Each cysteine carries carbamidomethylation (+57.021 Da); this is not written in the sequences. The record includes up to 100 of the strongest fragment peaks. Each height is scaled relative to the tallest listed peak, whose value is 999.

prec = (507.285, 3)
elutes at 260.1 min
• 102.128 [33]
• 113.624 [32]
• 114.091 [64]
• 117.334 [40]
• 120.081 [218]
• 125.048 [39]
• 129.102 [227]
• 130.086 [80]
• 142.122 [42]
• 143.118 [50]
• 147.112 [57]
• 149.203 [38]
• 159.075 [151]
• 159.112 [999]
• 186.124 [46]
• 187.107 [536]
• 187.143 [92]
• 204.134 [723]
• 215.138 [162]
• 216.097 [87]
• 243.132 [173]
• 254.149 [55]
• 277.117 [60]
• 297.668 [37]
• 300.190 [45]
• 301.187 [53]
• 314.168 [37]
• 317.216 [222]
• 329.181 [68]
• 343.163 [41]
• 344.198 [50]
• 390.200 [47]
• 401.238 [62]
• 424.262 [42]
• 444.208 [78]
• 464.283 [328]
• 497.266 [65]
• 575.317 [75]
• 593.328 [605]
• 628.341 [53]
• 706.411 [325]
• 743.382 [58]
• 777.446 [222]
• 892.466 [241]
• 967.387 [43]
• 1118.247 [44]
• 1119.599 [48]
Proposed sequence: SVLTGGLDALEFIGK (prob. 99%)
Chemical formula: C69H114N16O22; Calculated monoisotopic mass: 1518.8294 Da; Intensity explained: 88%; Backbone bonds with an ion: 11 of 14; Source protein: Protein NOXP20 (FAM114A1, Q8IWE2); Species: Homo sapiens; Residues whose order the peaks leave open: S1-V2, G5-L7
Peak annotations: 120.081 [imm(F)], 129.102 [y1-H2O], 130.086 [y1-NH3], 147.112 [y1], 159.075 [int TG], 159.112 [y3++], 186.124 [y2-H2O], 187.107 [b2], 187.143 [int LT-CO], 204.134 [y2], 215.138 [int LT], 216.097 [int TGG], 243.132 [int LE], 277.117 [int EF], 300.190 [b3], 314.168 [int ALE], 317.216 [y3], 329.181 [int LTGG], 390.200 [int LEF], 401.238 [b4], 464.283 [y4], 497.266 [b6-H2O], 575.317 [y5-H2O], 593.328 [y5], 706.411 [y6], 743.382 [b8], 777.446 [y7], 892.466 [y8], 1119.599 [y11]

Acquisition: This one is from Homo sapiens. Sample details: fraction: 04. The digestion used trypsin. The spectra were recorded with HCD fragmentation.